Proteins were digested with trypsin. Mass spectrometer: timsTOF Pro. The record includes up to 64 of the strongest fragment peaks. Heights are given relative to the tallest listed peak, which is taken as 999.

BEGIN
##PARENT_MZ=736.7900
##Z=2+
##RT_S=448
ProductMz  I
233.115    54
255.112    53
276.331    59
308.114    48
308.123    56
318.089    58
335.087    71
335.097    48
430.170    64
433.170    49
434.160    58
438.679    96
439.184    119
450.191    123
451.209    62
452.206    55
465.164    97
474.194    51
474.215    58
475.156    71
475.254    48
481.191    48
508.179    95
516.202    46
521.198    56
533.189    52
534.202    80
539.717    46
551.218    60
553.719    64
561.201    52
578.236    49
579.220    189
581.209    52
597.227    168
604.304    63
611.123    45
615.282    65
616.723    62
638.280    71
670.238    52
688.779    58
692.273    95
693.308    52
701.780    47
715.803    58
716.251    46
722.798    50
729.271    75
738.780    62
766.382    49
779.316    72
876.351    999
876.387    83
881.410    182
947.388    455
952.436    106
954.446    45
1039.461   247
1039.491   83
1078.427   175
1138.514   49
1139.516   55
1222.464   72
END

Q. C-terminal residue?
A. It is arginine (R).

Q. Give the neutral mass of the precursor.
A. It comes to 1471.565 Da, via (m/z − 1.00728) × 2.

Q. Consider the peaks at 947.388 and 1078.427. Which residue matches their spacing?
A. That is a gap of 131.039, so it matches methionine (M) (residue mass 131.040).

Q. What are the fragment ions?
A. y4 578.236; y5 +N 692.273; y7 +PS 876.351; y7++ 438.679; y8 +A 947.388; y8++ 474.194; y9 +M 1078.427; y9++ 539.717; y11 +GS 1222.464; b3 +SYG 308.123; b6 +SMA 597.227; y4-NH3 561.201; y7-NH3++ 430.170; b5-H2O 508.179; b6-H2O 579.220

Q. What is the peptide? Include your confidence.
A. SYGSMAPSNENC(cam)R, probability 99%
Probable co-eluting peptide: SSC(cam)VSADYQTAQR (2+, m/z 736.82): b3 335.097; y4 475.254; b5 521.198; y8 952.436